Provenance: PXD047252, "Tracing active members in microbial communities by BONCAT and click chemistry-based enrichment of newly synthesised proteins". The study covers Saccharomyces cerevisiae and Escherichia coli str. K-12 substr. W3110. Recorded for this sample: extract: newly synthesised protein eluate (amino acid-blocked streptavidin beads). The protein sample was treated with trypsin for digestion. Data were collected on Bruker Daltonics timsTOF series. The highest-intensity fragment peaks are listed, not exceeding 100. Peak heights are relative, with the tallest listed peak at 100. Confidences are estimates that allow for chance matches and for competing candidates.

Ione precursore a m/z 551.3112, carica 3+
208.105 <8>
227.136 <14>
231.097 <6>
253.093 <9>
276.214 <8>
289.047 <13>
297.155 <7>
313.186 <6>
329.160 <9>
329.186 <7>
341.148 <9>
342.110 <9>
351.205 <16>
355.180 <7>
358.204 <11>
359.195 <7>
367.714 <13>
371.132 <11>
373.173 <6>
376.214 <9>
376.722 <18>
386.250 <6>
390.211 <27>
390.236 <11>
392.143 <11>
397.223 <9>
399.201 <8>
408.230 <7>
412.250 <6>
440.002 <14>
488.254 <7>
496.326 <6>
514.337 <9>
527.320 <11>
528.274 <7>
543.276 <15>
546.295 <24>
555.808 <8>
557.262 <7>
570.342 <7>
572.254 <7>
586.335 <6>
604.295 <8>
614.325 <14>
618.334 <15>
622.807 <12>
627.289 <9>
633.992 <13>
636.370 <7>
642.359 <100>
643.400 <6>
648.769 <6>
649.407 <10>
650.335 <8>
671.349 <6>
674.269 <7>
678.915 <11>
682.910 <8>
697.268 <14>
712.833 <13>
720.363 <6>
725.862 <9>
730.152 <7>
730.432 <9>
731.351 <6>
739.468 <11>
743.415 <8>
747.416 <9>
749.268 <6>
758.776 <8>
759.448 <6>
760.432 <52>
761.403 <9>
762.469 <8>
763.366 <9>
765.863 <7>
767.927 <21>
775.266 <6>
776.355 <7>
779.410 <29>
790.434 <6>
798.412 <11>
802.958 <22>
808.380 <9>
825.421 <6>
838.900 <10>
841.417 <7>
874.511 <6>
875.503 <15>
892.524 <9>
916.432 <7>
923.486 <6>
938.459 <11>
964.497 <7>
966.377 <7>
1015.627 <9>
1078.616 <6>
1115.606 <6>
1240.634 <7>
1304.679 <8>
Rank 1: RGTVIDHIPAQIGFK
Confidence in the match: 90%
PTMs: none
Chemical formula: C75H122N22O20
Calculated monoisotopic mass: 1650.9206 Da
Error: -5.3 ppm
Cleavages seen: 5 of 14
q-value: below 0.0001
Source protein: Aspartate carbamoyltransferase regulatory chain (pyrI, P0A7F5)
Protein positions: 14-28
Stretches of unproven order: R1-I5, P9-I12, G13-K15
Fragment ions:
ion	m/z
b6	642.359
y7	760.432
b7	779.410
b7++	390.211
y3	351.205
internal PAQIGF	614.325
b5	527.320
b7-H2O	761.403
b4-NH3	397.223
y7-NH3	743.415
internal PAQ	297.155
internal AQI	313.186